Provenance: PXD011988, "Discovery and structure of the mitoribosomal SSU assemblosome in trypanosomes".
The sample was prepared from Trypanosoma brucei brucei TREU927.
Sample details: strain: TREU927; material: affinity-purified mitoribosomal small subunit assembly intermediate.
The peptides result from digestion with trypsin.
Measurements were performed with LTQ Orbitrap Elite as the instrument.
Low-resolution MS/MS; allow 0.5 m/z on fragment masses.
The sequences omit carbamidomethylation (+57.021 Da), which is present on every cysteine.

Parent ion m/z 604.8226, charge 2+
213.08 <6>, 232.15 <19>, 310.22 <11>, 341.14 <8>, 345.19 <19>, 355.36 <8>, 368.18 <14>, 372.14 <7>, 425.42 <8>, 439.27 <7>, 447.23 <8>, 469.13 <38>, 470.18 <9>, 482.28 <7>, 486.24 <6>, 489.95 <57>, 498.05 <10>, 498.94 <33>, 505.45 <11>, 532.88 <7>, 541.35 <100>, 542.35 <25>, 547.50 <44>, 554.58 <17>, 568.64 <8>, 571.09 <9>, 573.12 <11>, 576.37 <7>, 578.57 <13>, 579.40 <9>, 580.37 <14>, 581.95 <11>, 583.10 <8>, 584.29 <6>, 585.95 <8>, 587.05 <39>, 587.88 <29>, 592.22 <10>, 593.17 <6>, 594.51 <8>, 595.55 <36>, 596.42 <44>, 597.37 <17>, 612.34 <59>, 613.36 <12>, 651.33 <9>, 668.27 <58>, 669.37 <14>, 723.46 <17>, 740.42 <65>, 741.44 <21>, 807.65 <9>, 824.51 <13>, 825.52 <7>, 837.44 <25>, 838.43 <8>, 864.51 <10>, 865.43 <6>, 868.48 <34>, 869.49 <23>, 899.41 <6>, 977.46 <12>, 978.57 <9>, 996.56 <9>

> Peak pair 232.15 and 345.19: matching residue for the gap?
The residue mass of leucine or isoleucine (L/I) is 113.08, which matches the gap of 113.04.

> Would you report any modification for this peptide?
Nope.

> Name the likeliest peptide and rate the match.
DPQQQAPVLGR
Match confidence: 0.99

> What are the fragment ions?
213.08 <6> [b2], 232.15 <19> [y2], 310.22 <11> [?], 341.14 <8> [b3], 345.19 <19> [y3], 355.36 <8> [?], 368.18 <14> [?], 372.14 <7> [?], 425.42 <8> [?], 439.27 <7> [?], 447.23 <8> [?], 469.13 <38> [b4], 470.18 <9> [b4 M+1], 482.28 <7> [?], 486.24 <6> [?], 489.95 <57> [?], 498.05 <10> [?], 498.94 <33> [y9^2], 505.45 <11> [?], 532.88 <7> [?], 541.35 <100> [y5], 542.35 <25> [y5 M+1], 547.50 <44> [y10^2], 554.58 <17> [?], 568.64 <8> [?], 571.09 <9> [?], 573.12 <11> [?], 576.37 <7> [?], 578.57 <13> [?], 579.40 <9> [?], 580.37 <14> [?], 581.95 <11> [?], 583.10 <8> [?], 584.29 <6> [?], 585.95 <8> [?], 587.05 <39> [?], 587.88 <29> [?], 592.22 <10> [?], 593.17 <6> [?], 594.51 <8> [?], 595.55 <36> [prec-H2O^2], 596.42 <44> [?], 597.37 <17> [?], 612.34 <59> [y6], 613.36 <12> [y6 M+1], 651.33 <9> [b6-NH3], 668.27 <58> [b6], 669.37 <14> [b6 M+1], 723.46 <17> [?], 740.42 <65> [y7], 741.44 <21> [y7 M+1], 807.65 <9> [?], 824.51 <13> [?], 825.52 <7> [?], 837.44 <25> [?], 838.43 <8> [?], 864.51 <10> [b8], 865.43 <6> [b8 M+1], 868.48 <34> [y8], 869.49 <23> [y8 M+1], 899.41 <6> [?], 977.46 <12> [b9], 978.57 <9> [?], 996.56 <9> [y9]

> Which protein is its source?
ATP-dependent RNA helicase (Tb10.6k15.3650, Q38AQ5), residues 520 to 530.

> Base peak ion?
The annotation at m/z 541.35 is y5, which stands for the last 5 residues (PVLGR), charge 1+.